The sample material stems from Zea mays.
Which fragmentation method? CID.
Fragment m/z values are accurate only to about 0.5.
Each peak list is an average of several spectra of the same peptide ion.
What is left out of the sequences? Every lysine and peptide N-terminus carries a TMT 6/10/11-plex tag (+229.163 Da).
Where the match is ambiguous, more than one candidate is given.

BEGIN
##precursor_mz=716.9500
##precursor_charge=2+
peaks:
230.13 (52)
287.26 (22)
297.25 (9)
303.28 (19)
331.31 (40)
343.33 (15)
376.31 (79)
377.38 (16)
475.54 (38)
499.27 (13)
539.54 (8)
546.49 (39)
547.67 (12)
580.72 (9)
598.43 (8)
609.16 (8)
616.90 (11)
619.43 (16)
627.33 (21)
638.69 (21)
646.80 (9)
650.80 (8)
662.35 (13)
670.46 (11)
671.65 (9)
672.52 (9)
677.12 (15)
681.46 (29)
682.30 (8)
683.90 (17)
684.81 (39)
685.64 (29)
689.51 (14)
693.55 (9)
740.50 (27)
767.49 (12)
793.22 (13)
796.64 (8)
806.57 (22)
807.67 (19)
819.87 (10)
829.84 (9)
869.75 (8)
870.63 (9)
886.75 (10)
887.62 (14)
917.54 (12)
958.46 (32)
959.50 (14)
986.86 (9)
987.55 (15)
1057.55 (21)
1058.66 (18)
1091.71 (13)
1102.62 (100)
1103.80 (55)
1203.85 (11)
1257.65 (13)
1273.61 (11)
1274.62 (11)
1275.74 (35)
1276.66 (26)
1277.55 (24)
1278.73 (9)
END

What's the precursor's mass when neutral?
Neutral mass = 2 × (m/z − 1.00728) = 1431.885 Da.

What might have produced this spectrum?
TPAQLFAVK, near certain, 99%

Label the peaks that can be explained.
y1 376.31 | y2 475.54 | y3 546.49 | y4 693.55 | y5 806.57 | y8 1102.62 | b1 331.31 | b3 499.27 | b4 627.33 | b5 740.50 | b6 887.62 | b7 958.46 | b8 1057.55 | a1 303.28 | y1 isotope 377.38 | y3 isotope 547.67 | b7 isotope 959.50 | b8 isotope 1058.66 | y8 isotope 1103.80